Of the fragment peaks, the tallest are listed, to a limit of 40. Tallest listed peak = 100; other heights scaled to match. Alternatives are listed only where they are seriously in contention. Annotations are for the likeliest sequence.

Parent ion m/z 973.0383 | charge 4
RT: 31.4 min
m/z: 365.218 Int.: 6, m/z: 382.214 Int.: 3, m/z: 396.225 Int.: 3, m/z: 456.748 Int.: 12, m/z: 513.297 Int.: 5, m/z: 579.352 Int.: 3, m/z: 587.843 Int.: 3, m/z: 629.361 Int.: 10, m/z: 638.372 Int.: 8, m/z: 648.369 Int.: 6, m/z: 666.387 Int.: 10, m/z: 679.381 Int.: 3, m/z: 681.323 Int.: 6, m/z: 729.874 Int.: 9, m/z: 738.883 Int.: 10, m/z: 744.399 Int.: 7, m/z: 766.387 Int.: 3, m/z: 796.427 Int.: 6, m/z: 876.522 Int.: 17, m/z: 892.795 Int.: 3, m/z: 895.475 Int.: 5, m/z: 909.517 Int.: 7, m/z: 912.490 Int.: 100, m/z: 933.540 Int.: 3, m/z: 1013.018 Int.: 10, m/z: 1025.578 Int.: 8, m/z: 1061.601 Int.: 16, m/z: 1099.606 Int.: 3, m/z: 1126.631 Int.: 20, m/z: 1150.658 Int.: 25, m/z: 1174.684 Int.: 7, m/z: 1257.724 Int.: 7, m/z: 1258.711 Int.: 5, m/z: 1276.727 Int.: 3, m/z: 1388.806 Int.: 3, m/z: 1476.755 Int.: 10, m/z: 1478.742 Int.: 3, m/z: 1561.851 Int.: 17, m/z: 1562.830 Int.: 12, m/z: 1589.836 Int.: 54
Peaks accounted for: 365.218 -> IPPG internal, 396.225 -> PIGQ internal, 456.748 -> y10++, 513.297 -> y11++, 579.352 -> PPGITI internal, 681.323 -> b6, 729.874 -> b14-H2O++, 738.883 -> b14++, 744.399 -> y8, 895.475 -> y10-NH3, 909.517 -> y19-NH3++, 912.490 -> y10, 1025.578 -> y11, 1126.631 -> y12, 1150.658 -> y24++, 1476.755 -> b14, 1561.851 -> a15, 1589.836 -> b15
Candidates, best first:
* FDFTGIPRPTTATAIPPGITISPIGQITLPANGNGGVVK (tentative, 60%)
Measured neutral mass: 3888.124 Da

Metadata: Sampled organism(s): Caulobacter vibrioides NA1000. Recorded for this sample: strain: NA1000; material: cells; genotype: wild type; time: exponential phase; medium: PYE; extract: SCX fraction, IMAC phosphopeptide enrichment. Digestion was done with trypsin. Peptides were fragmented with HCD and the spectra were recorded on Q Exactive.